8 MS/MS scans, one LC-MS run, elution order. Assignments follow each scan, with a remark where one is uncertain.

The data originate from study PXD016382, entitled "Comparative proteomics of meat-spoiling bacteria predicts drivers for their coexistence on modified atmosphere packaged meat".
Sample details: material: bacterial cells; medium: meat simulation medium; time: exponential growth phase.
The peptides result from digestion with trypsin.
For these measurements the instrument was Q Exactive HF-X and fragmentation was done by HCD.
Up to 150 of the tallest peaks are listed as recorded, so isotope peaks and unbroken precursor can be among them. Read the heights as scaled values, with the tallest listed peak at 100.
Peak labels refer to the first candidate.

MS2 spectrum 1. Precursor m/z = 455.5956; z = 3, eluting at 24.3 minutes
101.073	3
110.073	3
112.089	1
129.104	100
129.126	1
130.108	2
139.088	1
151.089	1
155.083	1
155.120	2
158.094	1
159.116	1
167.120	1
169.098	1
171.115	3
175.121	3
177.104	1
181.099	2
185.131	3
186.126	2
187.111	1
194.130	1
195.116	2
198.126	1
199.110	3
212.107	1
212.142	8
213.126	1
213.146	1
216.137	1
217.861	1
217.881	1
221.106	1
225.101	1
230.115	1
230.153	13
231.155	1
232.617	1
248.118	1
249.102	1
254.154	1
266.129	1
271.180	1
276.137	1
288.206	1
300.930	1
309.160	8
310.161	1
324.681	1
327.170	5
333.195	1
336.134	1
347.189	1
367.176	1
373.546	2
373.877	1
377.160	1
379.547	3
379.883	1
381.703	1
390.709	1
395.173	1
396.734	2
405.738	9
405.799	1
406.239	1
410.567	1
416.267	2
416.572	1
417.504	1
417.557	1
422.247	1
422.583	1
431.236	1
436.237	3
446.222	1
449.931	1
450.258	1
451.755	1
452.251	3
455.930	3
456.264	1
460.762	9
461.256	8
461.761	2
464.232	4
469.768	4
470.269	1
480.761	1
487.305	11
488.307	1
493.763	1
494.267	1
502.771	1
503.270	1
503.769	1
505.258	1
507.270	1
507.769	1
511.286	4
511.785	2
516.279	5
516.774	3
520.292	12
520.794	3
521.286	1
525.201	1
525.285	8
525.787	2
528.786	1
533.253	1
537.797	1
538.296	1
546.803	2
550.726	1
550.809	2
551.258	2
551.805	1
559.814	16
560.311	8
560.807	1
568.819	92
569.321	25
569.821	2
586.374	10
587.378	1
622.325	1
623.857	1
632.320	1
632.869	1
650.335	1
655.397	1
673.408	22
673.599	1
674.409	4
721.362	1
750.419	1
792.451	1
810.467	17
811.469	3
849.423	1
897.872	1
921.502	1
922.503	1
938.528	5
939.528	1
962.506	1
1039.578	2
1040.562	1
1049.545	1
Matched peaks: -
Proposed peptides: none found

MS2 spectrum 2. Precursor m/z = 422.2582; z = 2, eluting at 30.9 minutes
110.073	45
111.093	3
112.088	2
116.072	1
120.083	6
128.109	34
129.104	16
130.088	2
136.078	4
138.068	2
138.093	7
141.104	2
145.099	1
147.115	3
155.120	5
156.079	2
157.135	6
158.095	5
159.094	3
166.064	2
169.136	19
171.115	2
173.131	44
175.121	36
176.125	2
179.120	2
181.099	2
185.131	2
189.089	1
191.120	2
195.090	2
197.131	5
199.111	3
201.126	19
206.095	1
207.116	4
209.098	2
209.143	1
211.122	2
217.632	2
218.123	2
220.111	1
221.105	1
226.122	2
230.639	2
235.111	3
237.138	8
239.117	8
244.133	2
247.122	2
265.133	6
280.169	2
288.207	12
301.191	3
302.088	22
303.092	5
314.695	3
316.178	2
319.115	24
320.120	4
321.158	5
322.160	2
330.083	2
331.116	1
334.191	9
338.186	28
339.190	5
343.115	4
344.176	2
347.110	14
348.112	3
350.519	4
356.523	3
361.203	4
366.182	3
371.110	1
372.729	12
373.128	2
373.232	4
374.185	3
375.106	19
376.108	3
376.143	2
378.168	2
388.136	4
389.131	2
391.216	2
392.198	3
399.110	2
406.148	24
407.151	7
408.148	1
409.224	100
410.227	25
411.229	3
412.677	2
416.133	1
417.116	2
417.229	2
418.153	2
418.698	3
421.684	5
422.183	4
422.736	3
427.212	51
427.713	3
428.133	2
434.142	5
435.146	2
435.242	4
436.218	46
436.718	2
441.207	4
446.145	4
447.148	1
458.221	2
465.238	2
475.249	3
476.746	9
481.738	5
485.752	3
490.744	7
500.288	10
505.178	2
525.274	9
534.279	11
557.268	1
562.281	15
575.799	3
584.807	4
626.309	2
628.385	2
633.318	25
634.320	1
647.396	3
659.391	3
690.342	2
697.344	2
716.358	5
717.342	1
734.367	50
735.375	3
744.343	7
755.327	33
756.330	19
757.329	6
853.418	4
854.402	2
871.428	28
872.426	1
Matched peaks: -
Proposed peptides: none found

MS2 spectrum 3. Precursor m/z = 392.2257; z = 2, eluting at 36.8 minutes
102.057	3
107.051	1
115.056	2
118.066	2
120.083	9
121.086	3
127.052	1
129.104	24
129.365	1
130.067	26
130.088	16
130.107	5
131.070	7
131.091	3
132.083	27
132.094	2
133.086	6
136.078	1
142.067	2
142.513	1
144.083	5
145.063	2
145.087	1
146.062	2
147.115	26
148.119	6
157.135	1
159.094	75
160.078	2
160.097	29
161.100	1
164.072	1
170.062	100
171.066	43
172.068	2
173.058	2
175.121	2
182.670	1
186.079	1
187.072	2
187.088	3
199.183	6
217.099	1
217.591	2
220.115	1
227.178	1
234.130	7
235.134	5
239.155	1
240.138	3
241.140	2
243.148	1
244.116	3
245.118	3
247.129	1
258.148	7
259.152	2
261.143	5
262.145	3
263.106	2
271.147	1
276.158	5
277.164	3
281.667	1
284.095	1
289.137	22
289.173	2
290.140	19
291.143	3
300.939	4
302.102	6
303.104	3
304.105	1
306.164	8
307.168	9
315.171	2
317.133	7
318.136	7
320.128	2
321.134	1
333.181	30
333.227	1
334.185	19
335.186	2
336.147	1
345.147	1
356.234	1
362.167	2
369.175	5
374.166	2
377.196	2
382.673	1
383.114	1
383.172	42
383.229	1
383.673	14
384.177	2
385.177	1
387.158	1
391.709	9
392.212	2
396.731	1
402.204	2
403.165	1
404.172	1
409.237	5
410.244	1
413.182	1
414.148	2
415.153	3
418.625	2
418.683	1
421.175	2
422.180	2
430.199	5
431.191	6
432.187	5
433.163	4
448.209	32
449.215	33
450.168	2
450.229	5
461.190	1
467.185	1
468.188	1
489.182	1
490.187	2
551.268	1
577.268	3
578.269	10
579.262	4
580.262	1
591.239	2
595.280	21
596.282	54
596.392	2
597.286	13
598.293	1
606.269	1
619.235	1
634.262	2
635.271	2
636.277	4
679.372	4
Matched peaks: -
Proposed peptides: no confident match

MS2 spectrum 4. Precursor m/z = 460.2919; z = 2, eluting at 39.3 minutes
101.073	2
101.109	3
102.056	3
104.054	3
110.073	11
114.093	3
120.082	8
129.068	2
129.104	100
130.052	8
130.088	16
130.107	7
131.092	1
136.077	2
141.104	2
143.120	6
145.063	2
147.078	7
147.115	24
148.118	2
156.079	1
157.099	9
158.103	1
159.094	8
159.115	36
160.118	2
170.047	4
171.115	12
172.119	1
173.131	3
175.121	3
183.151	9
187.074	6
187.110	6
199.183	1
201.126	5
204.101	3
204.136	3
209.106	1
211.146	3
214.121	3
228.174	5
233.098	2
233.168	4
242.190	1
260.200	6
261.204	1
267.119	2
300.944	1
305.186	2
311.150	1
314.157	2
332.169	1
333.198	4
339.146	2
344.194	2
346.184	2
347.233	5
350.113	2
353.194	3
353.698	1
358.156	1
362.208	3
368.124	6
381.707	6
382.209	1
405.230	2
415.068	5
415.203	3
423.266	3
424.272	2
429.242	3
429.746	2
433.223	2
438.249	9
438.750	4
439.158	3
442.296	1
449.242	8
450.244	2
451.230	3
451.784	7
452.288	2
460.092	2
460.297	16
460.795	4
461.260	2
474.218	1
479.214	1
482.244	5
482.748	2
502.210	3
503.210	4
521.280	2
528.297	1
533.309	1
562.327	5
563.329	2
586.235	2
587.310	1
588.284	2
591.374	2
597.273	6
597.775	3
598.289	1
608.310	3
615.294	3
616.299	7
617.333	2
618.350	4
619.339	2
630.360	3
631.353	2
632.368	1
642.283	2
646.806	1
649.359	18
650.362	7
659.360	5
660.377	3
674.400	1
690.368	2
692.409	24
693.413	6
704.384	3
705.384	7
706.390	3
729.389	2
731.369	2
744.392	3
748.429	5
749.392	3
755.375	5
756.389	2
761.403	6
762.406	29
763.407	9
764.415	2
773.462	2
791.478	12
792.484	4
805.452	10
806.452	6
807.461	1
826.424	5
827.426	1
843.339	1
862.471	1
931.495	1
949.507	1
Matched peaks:
y1-18	129.104
y1	147.115
y6	692.409
y1-17	130.088
y7	791.478
y1-18+i	130.107
y2	260.200
y6+i	693.413
b2	228.174
y3	347.233
y7+i	792.484
b2-17	211.146
imm(M)	104.054
a1	101.109
b6	660.377
y1+i	148.118
b7	773.462
y2+i	261.204
y6-18	674.400
y2-18	242.190
y1-17+i	131.092
Proposed peptides:
#1 KVTMLSLK: weak
Another precursor seems to contribute: LGVSLSGTGK, charge 2, m/z 459.77; its peaks: b2 171.115, y2 204.136, y3 305.186, y4 362.208, y5 449.242, y6 562.327, y7 649.359, y8 748.429, y9 805.452

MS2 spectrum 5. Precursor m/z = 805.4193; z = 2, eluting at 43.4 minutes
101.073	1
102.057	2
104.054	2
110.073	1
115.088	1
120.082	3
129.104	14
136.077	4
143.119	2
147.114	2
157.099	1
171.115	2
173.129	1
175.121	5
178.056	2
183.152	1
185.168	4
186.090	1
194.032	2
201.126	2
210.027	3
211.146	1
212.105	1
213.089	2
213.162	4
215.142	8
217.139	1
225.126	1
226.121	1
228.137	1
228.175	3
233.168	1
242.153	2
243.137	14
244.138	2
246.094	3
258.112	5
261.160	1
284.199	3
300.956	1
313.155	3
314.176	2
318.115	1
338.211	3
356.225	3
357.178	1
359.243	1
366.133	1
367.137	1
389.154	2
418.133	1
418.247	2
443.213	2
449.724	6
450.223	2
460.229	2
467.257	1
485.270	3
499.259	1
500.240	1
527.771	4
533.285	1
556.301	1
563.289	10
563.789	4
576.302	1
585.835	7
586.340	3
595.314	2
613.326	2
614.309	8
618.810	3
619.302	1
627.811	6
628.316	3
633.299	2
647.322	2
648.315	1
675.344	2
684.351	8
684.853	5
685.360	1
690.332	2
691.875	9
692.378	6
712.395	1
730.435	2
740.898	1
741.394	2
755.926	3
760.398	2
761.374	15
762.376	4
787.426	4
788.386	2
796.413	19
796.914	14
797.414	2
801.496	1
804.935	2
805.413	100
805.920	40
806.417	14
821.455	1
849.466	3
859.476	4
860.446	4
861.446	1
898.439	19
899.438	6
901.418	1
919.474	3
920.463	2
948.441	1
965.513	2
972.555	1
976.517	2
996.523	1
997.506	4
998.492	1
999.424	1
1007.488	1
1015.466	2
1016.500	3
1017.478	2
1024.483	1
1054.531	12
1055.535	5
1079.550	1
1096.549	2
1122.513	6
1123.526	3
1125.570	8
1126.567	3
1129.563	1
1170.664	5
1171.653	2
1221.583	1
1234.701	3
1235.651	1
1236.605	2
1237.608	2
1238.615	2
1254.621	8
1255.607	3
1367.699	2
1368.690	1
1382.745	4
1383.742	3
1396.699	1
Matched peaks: -
Proposed peptides: unidentified

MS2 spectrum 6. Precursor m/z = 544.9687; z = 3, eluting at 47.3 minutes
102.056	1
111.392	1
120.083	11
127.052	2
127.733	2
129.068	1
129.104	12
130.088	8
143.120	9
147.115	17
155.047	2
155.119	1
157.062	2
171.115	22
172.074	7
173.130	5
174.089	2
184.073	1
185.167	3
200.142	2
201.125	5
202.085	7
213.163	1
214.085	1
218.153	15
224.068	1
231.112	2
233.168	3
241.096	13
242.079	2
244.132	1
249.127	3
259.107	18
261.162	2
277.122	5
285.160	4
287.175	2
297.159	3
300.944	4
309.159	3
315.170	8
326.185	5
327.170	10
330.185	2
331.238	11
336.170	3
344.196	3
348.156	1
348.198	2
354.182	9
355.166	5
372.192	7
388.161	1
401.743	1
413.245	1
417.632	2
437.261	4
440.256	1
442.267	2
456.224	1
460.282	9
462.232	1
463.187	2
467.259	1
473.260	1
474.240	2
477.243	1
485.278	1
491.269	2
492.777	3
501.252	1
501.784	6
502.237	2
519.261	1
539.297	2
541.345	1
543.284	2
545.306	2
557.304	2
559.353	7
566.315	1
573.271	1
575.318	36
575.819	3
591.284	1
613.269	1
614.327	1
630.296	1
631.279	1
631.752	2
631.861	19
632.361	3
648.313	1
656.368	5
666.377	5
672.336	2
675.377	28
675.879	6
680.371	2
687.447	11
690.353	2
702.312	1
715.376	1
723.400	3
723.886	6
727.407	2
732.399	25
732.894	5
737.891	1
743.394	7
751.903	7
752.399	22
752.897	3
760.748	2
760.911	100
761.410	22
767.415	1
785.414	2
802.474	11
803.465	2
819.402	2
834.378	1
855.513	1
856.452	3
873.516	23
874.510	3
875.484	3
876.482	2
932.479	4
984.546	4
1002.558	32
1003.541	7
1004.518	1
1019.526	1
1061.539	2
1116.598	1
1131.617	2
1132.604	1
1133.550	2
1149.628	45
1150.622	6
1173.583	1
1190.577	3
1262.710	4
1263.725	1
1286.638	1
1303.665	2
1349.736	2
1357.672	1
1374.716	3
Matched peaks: -
Proposed peptides: no confident match

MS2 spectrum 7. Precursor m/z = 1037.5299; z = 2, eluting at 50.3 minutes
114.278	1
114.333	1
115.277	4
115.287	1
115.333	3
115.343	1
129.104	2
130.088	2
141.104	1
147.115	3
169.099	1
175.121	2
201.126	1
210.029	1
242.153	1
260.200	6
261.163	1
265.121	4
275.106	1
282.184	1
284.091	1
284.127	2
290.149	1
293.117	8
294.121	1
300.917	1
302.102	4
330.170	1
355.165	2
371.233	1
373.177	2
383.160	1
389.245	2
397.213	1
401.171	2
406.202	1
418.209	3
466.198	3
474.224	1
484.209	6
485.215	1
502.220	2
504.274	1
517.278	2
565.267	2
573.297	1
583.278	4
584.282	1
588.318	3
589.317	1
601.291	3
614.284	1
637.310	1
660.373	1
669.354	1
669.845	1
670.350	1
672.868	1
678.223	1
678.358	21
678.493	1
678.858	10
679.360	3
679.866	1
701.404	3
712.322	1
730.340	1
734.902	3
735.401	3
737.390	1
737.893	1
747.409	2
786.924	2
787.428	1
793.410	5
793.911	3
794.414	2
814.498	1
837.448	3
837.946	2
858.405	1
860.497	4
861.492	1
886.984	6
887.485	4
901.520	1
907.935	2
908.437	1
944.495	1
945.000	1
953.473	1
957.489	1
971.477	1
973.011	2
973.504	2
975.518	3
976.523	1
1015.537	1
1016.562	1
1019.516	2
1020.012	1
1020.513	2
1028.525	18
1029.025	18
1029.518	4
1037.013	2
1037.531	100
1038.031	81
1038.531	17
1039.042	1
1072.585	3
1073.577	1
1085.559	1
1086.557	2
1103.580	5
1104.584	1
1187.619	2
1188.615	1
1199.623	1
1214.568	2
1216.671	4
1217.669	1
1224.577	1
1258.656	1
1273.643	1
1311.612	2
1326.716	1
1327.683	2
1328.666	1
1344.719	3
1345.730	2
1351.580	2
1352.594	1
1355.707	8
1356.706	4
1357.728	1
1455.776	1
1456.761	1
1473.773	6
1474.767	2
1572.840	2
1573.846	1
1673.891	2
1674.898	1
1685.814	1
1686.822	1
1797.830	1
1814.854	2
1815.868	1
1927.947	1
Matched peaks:
prec^2	1037.531
prec^2+i	1038.031
prec-18^2+i	1029.025
prec-18^2	1028.525
prec^2+2i	1038.531
y15^2	886.984
b5-18	484.209
y2	260.200
y15^2+i	887.485
prec-18^2+2i	1029.518
b3	302.102
y14^2	837.448
y1	147.115
y14^2+i	837.946
a4	373.177
b16^2	907.935
y13	1572.840
b5	502.220
y1-18	129.104
y14	1673.891
y17^2	973.011
b16	1814.854
b4	401.171
y1-17	130.088
y13^2	786.924
b3-18	284.091
y14+i	1674.898
b16^2+i	908.437
y16^2	944.495
y16^2+i	945.000
y13+i	1573.846
y13^2+i	787.428
b16+i	1815.868
b4-18	383.160
b17	1927.947
a5	474.224
b16-17	1797.830
b5-18+i	485.215
Proposed peptides:
#1 EGDVTIEQLQDLSRDDIK: strong
Monoisotopic mass: 2073.0226 Da; Backbone bonds with an ion: 7 of 17; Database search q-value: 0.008

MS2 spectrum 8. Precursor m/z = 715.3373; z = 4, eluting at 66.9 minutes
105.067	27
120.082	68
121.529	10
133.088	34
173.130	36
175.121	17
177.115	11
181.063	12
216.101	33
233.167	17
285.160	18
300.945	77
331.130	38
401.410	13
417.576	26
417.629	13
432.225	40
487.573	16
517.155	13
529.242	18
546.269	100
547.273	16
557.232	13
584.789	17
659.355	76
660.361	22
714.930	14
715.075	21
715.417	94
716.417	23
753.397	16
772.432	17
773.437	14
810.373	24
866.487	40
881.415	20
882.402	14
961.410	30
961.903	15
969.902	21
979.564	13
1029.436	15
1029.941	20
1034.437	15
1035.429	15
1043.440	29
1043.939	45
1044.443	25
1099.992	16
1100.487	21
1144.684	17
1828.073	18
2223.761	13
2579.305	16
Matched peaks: -
Proposed peptides: no peptide assigned